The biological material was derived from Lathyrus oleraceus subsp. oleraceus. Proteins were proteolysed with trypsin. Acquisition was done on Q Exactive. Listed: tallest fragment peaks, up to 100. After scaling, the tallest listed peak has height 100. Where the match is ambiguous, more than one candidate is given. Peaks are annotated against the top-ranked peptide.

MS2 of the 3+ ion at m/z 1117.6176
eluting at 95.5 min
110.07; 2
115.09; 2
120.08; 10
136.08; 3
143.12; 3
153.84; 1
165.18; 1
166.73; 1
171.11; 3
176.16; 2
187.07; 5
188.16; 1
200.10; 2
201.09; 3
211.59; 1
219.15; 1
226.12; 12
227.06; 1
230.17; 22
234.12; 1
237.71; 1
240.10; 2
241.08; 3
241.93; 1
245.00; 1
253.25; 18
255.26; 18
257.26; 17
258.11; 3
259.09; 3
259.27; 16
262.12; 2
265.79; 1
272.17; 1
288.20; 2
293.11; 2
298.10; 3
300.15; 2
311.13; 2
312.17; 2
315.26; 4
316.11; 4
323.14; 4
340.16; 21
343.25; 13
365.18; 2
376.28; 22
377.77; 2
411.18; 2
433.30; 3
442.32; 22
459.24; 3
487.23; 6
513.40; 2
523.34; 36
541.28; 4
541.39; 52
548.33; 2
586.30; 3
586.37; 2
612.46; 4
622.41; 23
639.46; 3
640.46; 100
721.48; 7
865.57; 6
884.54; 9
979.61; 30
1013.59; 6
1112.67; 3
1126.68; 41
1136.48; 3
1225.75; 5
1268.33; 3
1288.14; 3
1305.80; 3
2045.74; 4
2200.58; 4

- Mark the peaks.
  376.28 = y1 +K[TMT6plex] | 523.34 = y2 +F | 622.41 = y3 +V | 721.48 = y4 +V | 884.54 = y5 +Y | 1013.59 = y6 +E | 343.25 = b1 +[TMT6plex]-L | 442.32 = b2 +V | 541.39 = b3 +V | 640.46 = b4 +V | 865.57 = b6 +PQ | 979.61 = b7 +N | 1126.68 = b8 +F | 1225.75 = b9 +V | 315.26 = a1 | 513.40 = a3 | 612.46 = a4 | 143.12 = internal VA-28 | 171.11 = internal VA | 187.07 = internal GE | 200.10 = internal QA | 201.09 = internal AE | 226.12 = internal PQ | 234.12 = internal NF-28 | 240.10 = internal EQ-18 | 241.08 = internal EE-18 | 258.11 = internal EQ | 259.09 = internal EE | 262.12 = internal NF | 293.11 = internal EY | 298.10 = internal GEE-18 | 300.15 = internal VAE | 316.11 = internal GEE | 340.16 = internal PQN | 487.23 = internal PQNF | 586.30 = internal PQNFV | 120.08 = imm. F | 136.08 = imm. Y | 230.17 = intact tag

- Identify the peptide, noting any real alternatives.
  [TMT6plex]-LVVVPQNFVVAEQAGEEEGLEYVVFK[TMT6plex]
Confidence in the match: probable, 95%
Alternatives: none in contention

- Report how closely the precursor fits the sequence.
  Compared with the calculated m/z (1117.6145), the error amounts to +2.8 ppm.